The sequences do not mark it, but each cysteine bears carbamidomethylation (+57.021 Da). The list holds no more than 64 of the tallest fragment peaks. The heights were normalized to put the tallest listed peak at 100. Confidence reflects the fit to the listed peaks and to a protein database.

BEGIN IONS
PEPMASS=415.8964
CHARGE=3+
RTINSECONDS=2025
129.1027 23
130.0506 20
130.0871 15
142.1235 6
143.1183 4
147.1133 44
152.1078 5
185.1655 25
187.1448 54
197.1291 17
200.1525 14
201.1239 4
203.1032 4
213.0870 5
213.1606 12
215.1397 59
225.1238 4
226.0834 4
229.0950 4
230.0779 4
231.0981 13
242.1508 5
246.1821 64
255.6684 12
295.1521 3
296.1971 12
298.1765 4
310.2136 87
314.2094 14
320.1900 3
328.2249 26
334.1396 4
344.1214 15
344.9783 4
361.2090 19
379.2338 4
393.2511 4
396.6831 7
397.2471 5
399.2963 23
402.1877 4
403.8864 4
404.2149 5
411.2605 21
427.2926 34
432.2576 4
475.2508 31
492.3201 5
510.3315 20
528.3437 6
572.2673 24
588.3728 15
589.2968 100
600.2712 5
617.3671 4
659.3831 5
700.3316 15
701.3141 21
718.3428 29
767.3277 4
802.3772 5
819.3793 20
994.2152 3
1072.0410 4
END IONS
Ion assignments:
129.1027,y1-H2O
130.0871,y1-NH3
147.1133,y1
185.1655,int LV-CO
187.1448,a2
197.1291,b2-H2O
201.1239,int VT
203.1032,int TE-CO
213.0870,int TE-H2O
213.1606,int LV
215.1397,b2
229.0950,int NN
230.0779,int ND
231.0981,int TE
246.1821,y2
295.1521,y5++
296.1971,int TLV-H2O
310.2136,b3-H2O
314.2094,int TLV
328.2249,b3
344.1214,int NND
361.2090,y3
399.2963,a4
427.2926,b4
475.2508,y4
510.3315,b5-H2O
528.3437,b5
572.2673,y5-NH3
589.2968,y5
700.3316,y6-H2O
701.3141,y6-NH3
718.3428,y6
819.3793,y7
Peptide: LTLVTENNDVK
Probability correct: 0.99
PTMs: none; Precursor error: +4.9 ppm; Share of listed intensity explained: 81%; Precursor neutral mass: 1244.667 Da

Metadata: The sample was sourced from Homo sapiens. enzyme=trypsin. These are HCD spectra.